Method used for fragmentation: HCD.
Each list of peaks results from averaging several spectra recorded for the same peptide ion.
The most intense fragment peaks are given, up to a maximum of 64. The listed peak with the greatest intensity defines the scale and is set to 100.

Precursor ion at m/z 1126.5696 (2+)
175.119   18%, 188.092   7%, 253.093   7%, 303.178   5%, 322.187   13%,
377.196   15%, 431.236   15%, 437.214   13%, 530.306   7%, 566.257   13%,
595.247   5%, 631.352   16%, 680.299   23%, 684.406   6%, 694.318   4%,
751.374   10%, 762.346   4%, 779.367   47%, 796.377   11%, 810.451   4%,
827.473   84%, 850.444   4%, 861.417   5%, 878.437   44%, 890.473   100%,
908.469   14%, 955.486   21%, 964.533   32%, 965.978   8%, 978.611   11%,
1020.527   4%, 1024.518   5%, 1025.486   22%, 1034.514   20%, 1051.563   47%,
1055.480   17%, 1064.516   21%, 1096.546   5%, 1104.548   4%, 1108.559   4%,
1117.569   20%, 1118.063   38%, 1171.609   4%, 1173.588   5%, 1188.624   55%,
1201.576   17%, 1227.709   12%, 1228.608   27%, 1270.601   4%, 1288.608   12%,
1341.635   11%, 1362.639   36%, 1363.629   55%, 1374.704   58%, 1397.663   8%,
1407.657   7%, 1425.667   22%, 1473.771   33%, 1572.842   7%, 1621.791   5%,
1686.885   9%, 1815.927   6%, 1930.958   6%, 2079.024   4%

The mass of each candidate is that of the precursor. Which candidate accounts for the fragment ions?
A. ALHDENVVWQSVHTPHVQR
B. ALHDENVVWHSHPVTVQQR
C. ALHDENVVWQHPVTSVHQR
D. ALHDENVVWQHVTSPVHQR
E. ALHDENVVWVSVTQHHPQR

B
The matched b and y ions number 19 for A, 29 for B, 19 for C, 19 for D and 19 for E.

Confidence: firm, 99%
Peak assignments: 175.119 is y1, 253.093 is internal HD, 303.178 is y2, 322.187 is b3, 431.236 is y3, 437.214 is b4, 530.306 is y4, 566.257 is b5, 631.352 is y5, 680.299 is b6, 751.374 is a7, 762.346 is b7-17, 779.367 is b7, 810.451 is y7-17, 827.473 is y7, 850.444 is a8, 861.417 is b8-17, 878.437 is b8, 908.469 is y15^2+, 964.533 is y8, 965.978 is y16^2+, 1034.514 is y17^2+, 1051.563 is y9, 1064.516 is b9, 1117.569 is precursor-18^2+, 1118.063 is precursor-17^2+, 1173.588 is a10, 1188.624 is y10, 1201.576 is b10, 1270.601 is b11-18, 1288.608 is b11, 1374.704 is y11, 1397.663 is a12, 1407.657 is b12-18, 1425.667 is b12, 1473.771 is y12, 1572.842 is y13, 1621.791 is b14, 1686.885 is y14, 1815.927 is y15, 1930.958 is y16